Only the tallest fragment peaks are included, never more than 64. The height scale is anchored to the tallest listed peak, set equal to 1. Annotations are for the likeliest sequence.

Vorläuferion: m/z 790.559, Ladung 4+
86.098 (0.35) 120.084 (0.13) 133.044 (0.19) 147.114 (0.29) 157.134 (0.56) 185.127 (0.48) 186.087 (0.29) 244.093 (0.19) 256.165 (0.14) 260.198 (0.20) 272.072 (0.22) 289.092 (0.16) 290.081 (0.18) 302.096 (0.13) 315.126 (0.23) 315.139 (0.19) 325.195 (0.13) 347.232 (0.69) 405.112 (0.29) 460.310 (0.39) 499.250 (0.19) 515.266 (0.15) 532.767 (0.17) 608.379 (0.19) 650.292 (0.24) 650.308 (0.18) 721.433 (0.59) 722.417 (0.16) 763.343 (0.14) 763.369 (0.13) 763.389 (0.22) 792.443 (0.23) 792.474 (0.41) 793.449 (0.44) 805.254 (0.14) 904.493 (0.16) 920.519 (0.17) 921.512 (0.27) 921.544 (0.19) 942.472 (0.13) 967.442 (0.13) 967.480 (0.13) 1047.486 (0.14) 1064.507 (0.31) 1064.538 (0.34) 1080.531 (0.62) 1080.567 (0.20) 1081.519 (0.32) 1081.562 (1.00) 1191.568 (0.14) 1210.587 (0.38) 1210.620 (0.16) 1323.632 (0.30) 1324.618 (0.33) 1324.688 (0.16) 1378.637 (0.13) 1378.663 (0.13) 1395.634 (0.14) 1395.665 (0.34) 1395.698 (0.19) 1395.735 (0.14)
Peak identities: y1 147.11, y5 650.29, y6 763.37, y8 967.48, y9 1064.51, y9^2 532.77, b3 302.10, b7 805.25, y9-17 1047.49, imm(L/I) 86.10, imm(C(cam)) 133.04
Peptide candidates: {"DGEC[Carbamidomethyl]EDVDEC[Carbamidomethyl]AMGTHTC[Carbamidomethyl]QPGFLC[Carbamidomethyl]QNTK": "90%"}
Mods: carbamidomethylation on C4, carbamidomethylation on C10, carbamidomethylation on C17 and carbamidomethylation on C23 | Calculated mass: 3158.2144 Da | Explained intensity: 14% | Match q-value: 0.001 | Taxon: Homo sapiens | Residues the ladder does not order: D1-E3, C4-V7, D8-Q18, G20-F21, C23-T26

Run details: The sample is from Homo sapiens. The protein sample was treated with trypsin for digestion. The measurements were made on TripleTOF 5600.